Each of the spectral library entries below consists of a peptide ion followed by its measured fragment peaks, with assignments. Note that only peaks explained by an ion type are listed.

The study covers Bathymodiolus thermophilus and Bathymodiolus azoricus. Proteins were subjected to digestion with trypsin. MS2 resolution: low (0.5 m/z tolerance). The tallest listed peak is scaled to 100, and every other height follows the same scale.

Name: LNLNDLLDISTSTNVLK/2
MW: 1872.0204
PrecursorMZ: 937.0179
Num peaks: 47
455.22 4 b4
473.41 5 y4
553.29 6 b5-NH3
570.29 7 b5
574.41 6 y5
661.46 9 y6
665.45 4 b6-H2O
666.44 12 b6-NH3
683.48 7 b6
762.46 35 y7
763.55 6 y7 M+1
779.47 16 b7-NH3
796.57 20 b7
797.55 5 b7 M+1
823.64 8 y15++
831.53 8 y8-H2O
832.63 3 y8-H2O M+1
849.47 100 y8
850.51 30 y8 M+1
893.61 6 b8-H2O
894.46 8 b8-NH3
911.50 15 b8
912.54 7 b8 M+1
927.94 4 p-H2O++
962.56 35 y9
963.64 10 y9 M+1
1006.49 9 b9-H2O
1007.58 16 b9-NH3
1008.65 4 b9-NH3 M+1
1024.57 26 b9
1025.66 6 b9 M+1
1060.65 5 y10-NH3
1077.53 86 y10
1078.57 28 y10 M+1
1093.69 4 b10-H2O
1094.56 5 b10-NH3
1190.66 52 y11
1191.65 19 y11 M+1
1212.67 3 b11
1299.70 4 b12
1303.81 16 y12
1304.76 10 y12 M+1
1418.75 10 y13
1419.81 4 y13 M+1
1532.82 11 y14
1613.88 6 b15
1614.82 4 b15 M+1
Estimated probability: 98%

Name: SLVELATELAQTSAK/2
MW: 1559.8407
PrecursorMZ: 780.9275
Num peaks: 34
305.32 5 y3
406.34 14 y4
516.34 9 y5-H2O
524.34 6 b5-H2O
534.29 20 y5
542.36 5 b5
595.30 7 b6-H2O
605.41 33 y6
613.42 9 b6
681.01 6 y13++
696.54 6 b7-H2O
700.53 5 y7-H2O
718.52 26 y7
719.46 5 y7 M+1
771.97 100 p-H2O++
825.47 8 b8-H2O
843.46 12 b8
847.49 20 y8
848.55 7 y8 M+1
930.52 9 y9-H2O
938.51 15 b9-H2O
948.53 26 y9
949.54 11 y9 M+1
956.53 15 b9
957.50 5 b9 M+1
1001.59 5 y10-H2O
1009.57 7 b10-H2O
1019.46 15 y10
1020.66 4 y10 M+1
1027.48 34 b10
1028.58 13 b10 M+1
1114.58 5 y11-H2O
1155.57 15 b11
1256.60 9 b12
Estimated probability: 99%

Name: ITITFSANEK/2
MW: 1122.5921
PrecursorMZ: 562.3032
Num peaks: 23
187.12 10 a2
197.08 3 b2-H2O
215.16 19 b2
310.32 17 b3-H2O
401.40 3 a4
411.34 7 b4-H2O
429.33 15 b4
455.24 11 y8++
461.29 8 y4
548.28 33 y5
549.29 6 y5 M+1
553.36 100 p-H2O++
576.32 4 b5
695.43 45 y6
696.51 8 y6 M+1
716.40 5 b7-H2O
796.45 60 y7
797.40 19 y7 M+1
909.51 79 y8
910.51 29 y8 M+1
992.57 3 y9-H2O
1010.57 7 y9
1011.58 4 y9 M+1
Estimated probability: 99%